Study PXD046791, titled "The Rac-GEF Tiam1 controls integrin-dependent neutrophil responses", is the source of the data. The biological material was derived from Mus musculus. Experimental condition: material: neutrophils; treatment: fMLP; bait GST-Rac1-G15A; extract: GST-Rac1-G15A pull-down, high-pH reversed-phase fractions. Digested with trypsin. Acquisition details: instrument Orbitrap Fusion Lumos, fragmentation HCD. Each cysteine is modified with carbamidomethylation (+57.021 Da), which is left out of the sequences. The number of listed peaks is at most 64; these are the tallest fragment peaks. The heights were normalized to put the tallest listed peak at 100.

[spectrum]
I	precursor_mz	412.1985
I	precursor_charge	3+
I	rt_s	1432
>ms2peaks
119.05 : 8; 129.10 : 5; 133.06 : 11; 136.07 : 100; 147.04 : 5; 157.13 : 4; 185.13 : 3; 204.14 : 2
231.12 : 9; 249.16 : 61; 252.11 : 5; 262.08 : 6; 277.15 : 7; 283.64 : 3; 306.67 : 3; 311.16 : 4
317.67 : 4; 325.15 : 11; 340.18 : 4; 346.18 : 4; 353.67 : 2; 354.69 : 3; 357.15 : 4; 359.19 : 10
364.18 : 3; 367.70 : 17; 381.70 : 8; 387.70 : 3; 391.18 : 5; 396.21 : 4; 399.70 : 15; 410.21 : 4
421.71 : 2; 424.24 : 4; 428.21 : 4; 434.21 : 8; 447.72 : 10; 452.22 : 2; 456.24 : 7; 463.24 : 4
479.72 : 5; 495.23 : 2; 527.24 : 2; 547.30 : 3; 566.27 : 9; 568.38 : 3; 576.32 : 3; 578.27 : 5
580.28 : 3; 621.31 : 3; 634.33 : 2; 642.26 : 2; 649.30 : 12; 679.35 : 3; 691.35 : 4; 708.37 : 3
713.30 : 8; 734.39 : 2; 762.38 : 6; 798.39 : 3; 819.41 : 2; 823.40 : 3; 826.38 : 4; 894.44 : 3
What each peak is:
* 133.06 = y2
* 479.72 = y9++
* 277.15 = b2
* 421.71 = b7++
* 495.23 = b8++
* 580.28 = b10++
* 708.37 = y7-CH4SO
* 823.40 = y8-CH4SO
* 894.44 = y9-CH4SO
* 447.72 = y9-CH4SO++
* 249.16 = a2
* 157.13 = internal IA-CO
* 185.13 = internal IA
* 252.11 = internal HN
* 262.08 = internal NM(ox)
* 452.22 = internal ADKH
* 527.24 = internal KHNM(ox)
* 136.07 = immonium Y
Likeliest peptide: YIADKHNM(ox)LGG, 45% / anything else, 55%